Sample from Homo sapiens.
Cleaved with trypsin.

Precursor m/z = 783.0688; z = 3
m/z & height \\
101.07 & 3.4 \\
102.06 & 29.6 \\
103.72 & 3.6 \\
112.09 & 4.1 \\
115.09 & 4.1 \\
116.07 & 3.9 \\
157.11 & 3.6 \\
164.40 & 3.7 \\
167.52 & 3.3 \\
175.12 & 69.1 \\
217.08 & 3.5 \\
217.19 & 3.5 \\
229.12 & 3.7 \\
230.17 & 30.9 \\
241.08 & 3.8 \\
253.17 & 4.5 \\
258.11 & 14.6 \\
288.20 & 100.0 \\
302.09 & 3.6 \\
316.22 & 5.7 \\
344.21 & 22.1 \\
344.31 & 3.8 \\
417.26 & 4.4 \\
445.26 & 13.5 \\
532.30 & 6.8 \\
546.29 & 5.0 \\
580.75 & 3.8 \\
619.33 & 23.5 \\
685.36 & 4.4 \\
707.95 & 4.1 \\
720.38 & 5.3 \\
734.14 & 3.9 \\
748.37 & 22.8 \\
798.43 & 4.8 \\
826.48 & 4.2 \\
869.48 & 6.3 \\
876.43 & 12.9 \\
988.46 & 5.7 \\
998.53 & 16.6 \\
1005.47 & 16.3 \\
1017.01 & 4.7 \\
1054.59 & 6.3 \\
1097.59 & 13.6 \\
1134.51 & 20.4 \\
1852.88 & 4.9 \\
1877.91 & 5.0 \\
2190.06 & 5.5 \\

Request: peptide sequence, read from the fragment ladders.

Converting the precursor at m/z 783.0688 (3+) to neutral mass gives 2346.185 Da.

y ions read from the C-terminal end; the starting point is water plus a proton (19.018):
y1 175.12: +156.10 = R
y2 288.20: +113.08 = L/I
y4 546.29: +258.09 = perhaps E + E
Spacing between the final y ion and MH+: 1800.90 = a gap, left open

b ions, from the N-terminus, starting at a proton (1.007):
b1 344.21: +343.20 = N with the terminal +229.16
b2 445.26: +101.05 = T
b3 532.30: +87.04 = S
b4 619.33: +87.03 = S
b5 748.37: +129.04 = E
b6 876.43: +128.06 = Q
b7 1005.47: +129.04 = E
b8 1134.51: +129.04 = E

The complement of y 546.29 lies 667.40 from b 1134.51: a gap, left open

The steps fix (+229.16)-NTSSEQEE<gap 667.40><gap 258.09>LR, where a mass stands for residues that they leave open. Leu and Ile weigh the same, so both are written L.

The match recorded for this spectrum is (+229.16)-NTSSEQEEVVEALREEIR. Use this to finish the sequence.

667.40: VVEALR, 667.402 by calculation
258.09: EE, 258.085 by calculation
The peptide's calculated mass is 2346.187 Da.

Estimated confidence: 0.99
Annotation:
  175.12 y(1) +R
  288.20 y(2) +I
  546.29 y(4) +EE
  344.21 b(1) +(+229.16)-N
  445.26 b(2) +T
  532.30 b(3) +S
  619.33 b(4) +S
  748.37 b(5) +E
  876.43 b(6) +Q
  1005.47 b(7) +E
  1134.51 b(8) +E
  157.11 y(1)-H2O
  685.36 y(5)-NH3
  869.48 y(7)-NH3
  998.53 y(8)-NH3
  1097.59 y(9)-NH3
  316.22 a(1)
  720.38 a(5)
  217.08 SE internal
  229.12 EV internal
  258.11 EQ internal
  101.07 imm. Q
  102.06 imm. E
  112.09 imm. R-NH3
  230.17 whole tag